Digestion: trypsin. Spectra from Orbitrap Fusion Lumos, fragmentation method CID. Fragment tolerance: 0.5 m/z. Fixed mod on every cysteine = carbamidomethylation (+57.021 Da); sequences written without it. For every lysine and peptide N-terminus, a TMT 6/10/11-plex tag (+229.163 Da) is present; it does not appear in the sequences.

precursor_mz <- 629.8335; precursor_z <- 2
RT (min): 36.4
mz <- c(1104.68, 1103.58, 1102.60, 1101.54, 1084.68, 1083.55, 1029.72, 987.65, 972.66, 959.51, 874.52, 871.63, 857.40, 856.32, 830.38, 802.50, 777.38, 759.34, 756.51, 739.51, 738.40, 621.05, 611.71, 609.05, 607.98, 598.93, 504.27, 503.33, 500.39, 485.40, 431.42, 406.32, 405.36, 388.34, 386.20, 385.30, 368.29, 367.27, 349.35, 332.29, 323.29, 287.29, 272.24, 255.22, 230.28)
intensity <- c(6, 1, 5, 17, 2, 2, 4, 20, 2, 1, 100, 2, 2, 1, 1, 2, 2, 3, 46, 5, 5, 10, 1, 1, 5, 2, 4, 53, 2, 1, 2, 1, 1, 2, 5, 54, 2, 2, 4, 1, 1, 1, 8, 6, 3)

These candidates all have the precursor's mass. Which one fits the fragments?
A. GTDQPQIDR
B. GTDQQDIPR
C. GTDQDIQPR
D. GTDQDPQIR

B fits best.

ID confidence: 0.99
Annotated peaks: y2-NH3 = 255.22, y2 = 272.24, y3 = 385.30, y3 M+1 = 386.20, b2 = 388.34, b3 = 503.33, b3 M+1 = 504.27, precursor-H2O^2 = 621.05, y6-H2O = 738.40, y6 = 756.51, b5 = 759.34, y7 = 871.63, b6 = 874.52, b7 = 987.65, b8 = 1084.68